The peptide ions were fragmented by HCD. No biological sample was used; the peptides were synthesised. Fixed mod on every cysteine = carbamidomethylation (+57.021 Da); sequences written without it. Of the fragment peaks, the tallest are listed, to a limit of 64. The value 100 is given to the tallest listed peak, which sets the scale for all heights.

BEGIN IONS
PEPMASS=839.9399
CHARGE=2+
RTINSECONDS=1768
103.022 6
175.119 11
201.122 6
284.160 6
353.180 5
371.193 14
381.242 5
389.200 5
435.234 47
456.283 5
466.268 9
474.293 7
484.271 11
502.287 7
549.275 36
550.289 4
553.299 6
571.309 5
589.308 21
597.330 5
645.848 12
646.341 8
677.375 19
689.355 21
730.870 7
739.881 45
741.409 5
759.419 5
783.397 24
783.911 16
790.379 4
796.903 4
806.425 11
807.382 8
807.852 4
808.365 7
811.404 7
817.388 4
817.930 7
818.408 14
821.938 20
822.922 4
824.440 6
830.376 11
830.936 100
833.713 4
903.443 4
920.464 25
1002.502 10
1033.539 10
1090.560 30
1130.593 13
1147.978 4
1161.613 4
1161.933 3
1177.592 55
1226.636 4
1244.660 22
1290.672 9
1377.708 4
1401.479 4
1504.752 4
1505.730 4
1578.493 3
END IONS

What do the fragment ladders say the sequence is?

Given a precursor m/z of 839.9399 and a charge of 2+, the neutral mass equals 1677.865 Da.

Start at 19.018 (water plus a proton) and follow the y series from the C-terminus:
y1 175.119: +156.101 = R
y3 435.234: +260.115 = a gap that may be L/I + M(+15.99), or P + Y (this step gives no order)
y4 549.275: +114.041 = N
y5 677.375: +128.100 = K
y6 806.425: +129.050 = E
y7 920.464: +114.039 = N
y8 1033.539: +113.075 = L/I
y9 1090.560: +57.021 = G
y10 1177.592: +87.032 = S
y11 1290.672: +113.080 = L/I
y12 1377.708: +87.036 = S
From the final y ion to the full peptide (MH+): 301.16 = a gap that this step does not resolve

Beginning at a proton (1.007), read the b ions from the N-terminus:
b2 201.122: +200.115 = a gap that may be L/I + S, or T + V (this step gives no order)
b4 389.200: +188.078 = a gap that may be G + M, or S + T (this step gives no order)
b5 502.287: +113.087 = L/I
b6 589.308: +87.021 = S
b7 646.341: +57.033 = G
b8 759.419: +113.078 = L/I
b10 1002.502: +243.083 = a gap that may be D + Q, or E + N, or G + W (this step gives no order)
b11 1130.593: +128.091 = K
b? 1504.752: +374.159 = a gap that this step does not resolve
Mass difference, last b ion to MH+ minus H2O: 156.11 = R

The complement of y 1377.708 lies 101.05 from b 201.122: T

Sequence with mass gaps: (200.115 Da)TSLSGLNEKN(260.115 Da)R. L = Leu or Ile.

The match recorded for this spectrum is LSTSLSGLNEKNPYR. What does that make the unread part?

- LS: calculated 200.116, observed 200.115
- PY: calculated 260.116, observed 260.115
The peptide's calculated mass is 1677.869 Da.

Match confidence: secure, 99%
Labelled peaks: 175.119 is y1; 201.122 is b2; 284.160 is b3-H2O; 371.193 is b4-H2O; 389.200 is b4; 435.234 is y3; 474.293 is a5; 484.271 is b5-H2O; 502.287 is b5; 549.275 is y4; 571.309 is b6-H2O; 589.308 is b6; 645.848 is y11++; 646.341 is b7; 677.375 is y5; 689.355 is y12++; 730.870 is y13-H2O++; 739.881 is y13++; 741.409 is b8-H2O; 759.419 is b8; 783.397 is y14++; 806.425 is y6; 830.936 is prec-H2O++; 903.443 is y7-NH3; 920.464 is y7; 1002.502 is b10; 1033.539 is y8; 1090.560 is y9; 1130.593 is b11; 1177.592 is y10; 1226.636 is b12-H2O; 1244.660 is b12; 1290.672 is y11; 1377.708 is y12; 1504.752 is b14